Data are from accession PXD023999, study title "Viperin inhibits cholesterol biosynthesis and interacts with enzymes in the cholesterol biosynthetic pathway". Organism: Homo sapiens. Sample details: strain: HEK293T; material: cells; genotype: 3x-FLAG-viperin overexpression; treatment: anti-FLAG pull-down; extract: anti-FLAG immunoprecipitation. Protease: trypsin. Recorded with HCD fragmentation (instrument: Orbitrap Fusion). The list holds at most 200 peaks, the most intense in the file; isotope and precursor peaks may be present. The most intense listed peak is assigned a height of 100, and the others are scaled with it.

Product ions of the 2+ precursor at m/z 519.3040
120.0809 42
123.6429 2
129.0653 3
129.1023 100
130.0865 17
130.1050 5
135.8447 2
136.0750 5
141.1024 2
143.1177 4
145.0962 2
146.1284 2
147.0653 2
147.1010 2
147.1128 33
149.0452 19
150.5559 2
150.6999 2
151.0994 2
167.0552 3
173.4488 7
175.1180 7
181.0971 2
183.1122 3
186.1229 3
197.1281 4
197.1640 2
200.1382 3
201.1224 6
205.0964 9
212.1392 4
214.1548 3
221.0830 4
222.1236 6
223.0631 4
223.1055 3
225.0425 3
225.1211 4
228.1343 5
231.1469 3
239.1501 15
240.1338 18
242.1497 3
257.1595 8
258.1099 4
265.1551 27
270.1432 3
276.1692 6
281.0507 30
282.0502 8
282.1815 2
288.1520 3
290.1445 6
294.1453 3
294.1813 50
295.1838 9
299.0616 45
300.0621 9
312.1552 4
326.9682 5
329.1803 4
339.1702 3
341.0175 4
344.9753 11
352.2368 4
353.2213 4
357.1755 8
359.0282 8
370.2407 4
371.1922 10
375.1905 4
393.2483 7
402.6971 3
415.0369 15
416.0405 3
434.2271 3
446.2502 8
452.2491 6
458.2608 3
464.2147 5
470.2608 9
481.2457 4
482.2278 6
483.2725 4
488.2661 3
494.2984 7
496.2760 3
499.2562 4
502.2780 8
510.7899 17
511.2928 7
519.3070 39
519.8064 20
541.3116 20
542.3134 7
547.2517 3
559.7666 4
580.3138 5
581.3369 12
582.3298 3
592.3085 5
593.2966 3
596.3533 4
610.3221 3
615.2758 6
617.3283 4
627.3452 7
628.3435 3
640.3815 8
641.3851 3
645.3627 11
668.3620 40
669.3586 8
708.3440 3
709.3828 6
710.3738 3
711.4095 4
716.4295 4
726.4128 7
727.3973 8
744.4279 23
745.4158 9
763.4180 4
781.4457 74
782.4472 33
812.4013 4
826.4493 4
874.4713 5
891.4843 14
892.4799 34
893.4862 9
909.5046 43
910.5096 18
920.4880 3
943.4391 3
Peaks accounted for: F immonium 120.0809, y1-H2O 129.1023, y1-NH3 130.0865, y1-H2O M+1 130.1050, y1 147.1128, int. LS-H2O 183.1122, int. LS 201.1224, int. QL-CO 214.1548, b2-H2O 239.1501, b2-NH3 240.1338, int. QL 242.1497, b2 257.1595, y2-H2O 276.1692, y2 294.1813, y2 M+1 295.1838, int. QLS 329.1803, b3-H2O 352.2368, b3-NH3 353.2213, b3 370.2407, int. SSTV 375.1905, y3 393.2483, b8++ 446.2502, y4 494.2984, precursor-NH3++ 510.7899, precursor-NH3++ M+1 511.2928, precursor++ 519.3070, precursor++ M+1 519.8064, y5 581.3369, b6-H2O 627.3452, b6-H2O M+1 628.3435, b6 645.3627, y6 668.3620, a7 716.4295, b7-H2O 726.4128, b7-NH3 727.3973, b7 744.4279, y7 781.4457, y7 M+1 782.4472, b8-NH3 874.4713, b8 891.4843, y8-NH3 892.4799, y8-NH3 M+1 893.4862, y8 909.5046, y8 M+1 910.5096
Best match: KQLSSTVFK (very high)
Mods: none
Bond coverage: 8 of 8
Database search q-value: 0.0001
Protein: Fanconi anemia group D2 protein (FANCD2, Q9BXW9)
Neutral mass: 1036.593 Da